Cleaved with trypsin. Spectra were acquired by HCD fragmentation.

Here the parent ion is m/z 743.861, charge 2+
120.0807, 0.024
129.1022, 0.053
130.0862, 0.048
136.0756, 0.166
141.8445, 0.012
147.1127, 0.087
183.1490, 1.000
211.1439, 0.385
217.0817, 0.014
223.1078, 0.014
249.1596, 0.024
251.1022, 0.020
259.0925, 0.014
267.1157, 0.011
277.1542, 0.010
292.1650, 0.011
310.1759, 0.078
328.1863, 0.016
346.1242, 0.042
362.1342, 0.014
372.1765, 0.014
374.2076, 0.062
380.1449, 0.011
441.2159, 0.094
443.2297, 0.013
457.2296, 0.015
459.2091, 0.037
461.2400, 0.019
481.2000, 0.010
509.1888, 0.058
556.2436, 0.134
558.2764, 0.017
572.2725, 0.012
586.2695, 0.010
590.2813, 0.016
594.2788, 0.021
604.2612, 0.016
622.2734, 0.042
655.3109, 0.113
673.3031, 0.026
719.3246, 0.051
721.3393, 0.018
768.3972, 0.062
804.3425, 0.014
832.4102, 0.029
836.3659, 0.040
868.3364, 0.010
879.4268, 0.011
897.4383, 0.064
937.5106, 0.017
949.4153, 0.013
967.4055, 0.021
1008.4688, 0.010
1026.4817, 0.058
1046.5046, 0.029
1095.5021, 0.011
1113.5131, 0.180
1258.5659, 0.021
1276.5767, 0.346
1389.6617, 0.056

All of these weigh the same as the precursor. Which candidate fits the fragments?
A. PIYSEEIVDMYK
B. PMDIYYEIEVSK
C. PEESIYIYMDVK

A, which is PIYSEEIVDMYK.

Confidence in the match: 99%
Fragment annotation: y1-H2O (129.1022); y1-NH3 (130.0862); imm(Y) (136.0756); y1 (147.1127); a2 (183.1490); b2 (211.1439); int(SE) (217.0817); int(YS-CO) (223.1078); int(IY-CO) (249.1596); int(YS) (251.1022); int(EE) (259.0925); int(IY) (277.1542); y2-H2O (292.1650); y2 (310.1759); int(IVD) (328.1863); int(SEE) (346.1242); int(YSE-H2O) (362.1342); int(EEI) (372.1765); b3 (374.2076); int(YSE) (380.1449); y3 (441.2159); b4-H2O (443.2297); int(EIVD) (457.2296); int(SEEI) (459.2091); b4 (461.2400); int(YSEE) (509.1888); y4 (556.2436); b5-H2O (572.2725); b5 (590.2813); y5 (655.3109); b6 (719.3246); y6 (768.3972); b7 (832.4102); y7-H2O (879.4268); y7 (897.4383); y8-H2O (1008.4688); y8 (1026.4817); b9 (1046.5046); y9-H2O (1095.5021); y9 (1113.5131); y10-H2O (1258.5659); y10 (1276.5767); y11 (1389.6617)